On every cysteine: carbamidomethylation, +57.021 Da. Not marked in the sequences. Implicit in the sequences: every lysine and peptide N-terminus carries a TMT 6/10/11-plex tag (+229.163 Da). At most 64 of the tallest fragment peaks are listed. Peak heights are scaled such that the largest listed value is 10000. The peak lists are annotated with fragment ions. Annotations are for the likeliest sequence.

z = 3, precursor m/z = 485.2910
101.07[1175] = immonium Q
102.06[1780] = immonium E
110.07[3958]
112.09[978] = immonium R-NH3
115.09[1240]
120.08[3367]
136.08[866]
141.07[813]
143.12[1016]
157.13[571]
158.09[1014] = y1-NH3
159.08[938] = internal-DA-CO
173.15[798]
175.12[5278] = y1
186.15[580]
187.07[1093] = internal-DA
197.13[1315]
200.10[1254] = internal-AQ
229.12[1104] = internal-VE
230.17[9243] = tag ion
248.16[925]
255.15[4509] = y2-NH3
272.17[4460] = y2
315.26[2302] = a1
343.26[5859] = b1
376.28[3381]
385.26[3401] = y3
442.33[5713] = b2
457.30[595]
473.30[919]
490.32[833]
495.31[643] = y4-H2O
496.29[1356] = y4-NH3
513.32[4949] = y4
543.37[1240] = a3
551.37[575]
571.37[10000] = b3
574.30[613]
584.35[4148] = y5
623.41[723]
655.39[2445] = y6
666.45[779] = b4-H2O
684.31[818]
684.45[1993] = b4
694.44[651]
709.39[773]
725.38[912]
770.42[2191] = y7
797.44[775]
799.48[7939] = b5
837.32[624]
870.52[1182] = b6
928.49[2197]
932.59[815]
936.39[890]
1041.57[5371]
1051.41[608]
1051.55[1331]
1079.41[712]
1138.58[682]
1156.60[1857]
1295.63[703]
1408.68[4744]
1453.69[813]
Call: IVELDAAQLPR
Match probability: 99%
Mods: only the fixed ones
Mass error: +0.6 ppm
Explained intensity: 65%
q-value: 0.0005
From protein: Lipoprotein (H16_A0813, Q0KDG1)
Position in protein: 175-185
Organism: Cupriavidus necator
Precursor neutral mass: 1452.851 Da
Residues whose order the peaks leave open: none

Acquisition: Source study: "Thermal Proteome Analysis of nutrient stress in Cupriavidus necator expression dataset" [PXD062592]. Sample source (organism): Cupriavidus necator H16. Experimental condition: strain: H16; material: cells. Proteins were cut into peptides with trypsin. What were the spectra measured on? Q Exactive. Charge deconvolution was applied to those fragments whose charge was readable.